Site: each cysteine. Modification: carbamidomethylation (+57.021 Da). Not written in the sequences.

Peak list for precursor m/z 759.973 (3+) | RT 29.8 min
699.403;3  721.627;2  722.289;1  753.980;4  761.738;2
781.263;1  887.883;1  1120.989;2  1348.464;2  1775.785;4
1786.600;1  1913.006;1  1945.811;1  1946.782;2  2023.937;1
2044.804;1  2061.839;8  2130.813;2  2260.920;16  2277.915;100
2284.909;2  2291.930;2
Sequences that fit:
  DTDGDGIYDKDDACPDVAGLK + a calcium ion in place of two protons (+37.947 Da) (site open) 40%
  something else 60%
Neutral mass: 2276.897 Da
Ion assignments: y7 699.403, y16++ 887.883, y19 2061.839, y19-NH3 2044.804, b14-H2O++ 781.263, parent-H2O+++ 753.980, parent 2277.915

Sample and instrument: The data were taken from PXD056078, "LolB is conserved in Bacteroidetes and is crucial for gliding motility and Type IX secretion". The sample under study is from Flavobacterium johnsoniae. The proteins underwent trypsin digestion. For these measurements the instrument was timsTOF Pro.